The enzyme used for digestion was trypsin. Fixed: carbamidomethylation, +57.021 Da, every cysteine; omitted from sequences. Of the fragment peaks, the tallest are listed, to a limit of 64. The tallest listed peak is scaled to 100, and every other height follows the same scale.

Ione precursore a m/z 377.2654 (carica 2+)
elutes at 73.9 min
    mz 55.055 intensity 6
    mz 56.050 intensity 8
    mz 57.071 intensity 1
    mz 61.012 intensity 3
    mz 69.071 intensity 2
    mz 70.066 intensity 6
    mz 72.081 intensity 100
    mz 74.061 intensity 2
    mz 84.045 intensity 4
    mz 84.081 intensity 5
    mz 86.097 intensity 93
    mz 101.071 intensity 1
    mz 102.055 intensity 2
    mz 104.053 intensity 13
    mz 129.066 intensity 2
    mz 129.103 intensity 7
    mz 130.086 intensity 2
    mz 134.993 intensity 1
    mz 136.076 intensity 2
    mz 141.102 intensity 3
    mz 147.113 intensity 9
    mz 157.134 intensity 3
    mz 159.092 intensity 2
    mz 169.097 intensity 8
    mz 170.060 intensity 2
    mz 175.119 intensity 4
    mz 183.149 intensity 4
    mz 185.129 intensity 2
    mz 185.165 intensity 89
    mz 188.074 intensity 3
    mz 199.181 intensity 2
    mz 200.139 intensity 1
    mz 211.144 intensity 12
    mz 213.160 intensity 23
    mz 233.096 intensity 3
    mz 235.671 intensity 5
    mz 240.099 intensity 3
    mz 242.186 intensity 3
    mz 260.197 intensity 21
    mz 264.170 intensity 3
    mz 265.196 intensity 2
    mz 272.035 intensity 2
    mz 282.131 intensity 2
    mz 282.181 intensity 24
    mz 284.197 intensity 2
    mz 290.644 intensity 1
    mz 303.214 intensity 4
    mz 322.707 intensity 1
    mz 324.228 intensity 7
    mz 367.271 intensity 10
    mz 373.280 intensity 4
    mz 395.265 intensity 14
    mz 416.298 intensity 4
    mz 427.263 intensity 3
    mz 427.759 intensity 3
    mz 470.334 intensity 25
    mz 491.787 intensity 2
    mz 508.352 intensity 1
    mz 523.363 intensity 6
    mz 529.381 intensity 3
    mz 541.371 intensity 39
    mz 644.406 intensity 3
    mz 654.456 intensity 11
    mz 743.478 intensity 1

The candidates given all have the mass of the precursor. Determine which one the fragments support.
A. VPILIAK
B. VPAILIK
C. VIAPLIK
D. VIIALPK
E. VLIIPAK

C (VIAPLIK). Matched b and y ions stand at 2 for A, 4 for B, 9 for C, 4 for D and 4 for E.

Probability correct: 90%
Not ruled out: VLAPIIK 5%
Peak identities (top candidate):
- 70.066: Imm-P
- 72.081: Imm-V
- 84.081: Imm-K-17
- 86.097: Imm-L/I
- 129.103: y1-18
- 130.086: y1-17
- 141.102: int(AP-28)
- 147.113: y1
- 157.134: int(IA-28)
- 169.097: int(AP)
- 183.149: int(PL-28)
- 185.129: int(IA)
- 185.165: a2
- 211.144: int(PL)
- 213.160: b2
- 235.671: y4^2+
- 242.186: y2-18
- 260.197: y2
- 282.181: int(IAP)
- 284.197: b3
- 324.228: int(PLI)
- 373.280: y3
- 395.265: int(IAPL)
- 470.334: y4
- 541.371: y5
- 654.456: y6
Another precursor seems to contribute: MEQVDLIKR, 3+, precursor 377.88. Ions: y1 175.119, y2 303.214, y3 416.298, y4 529.381, y5 644.406, y6 743.478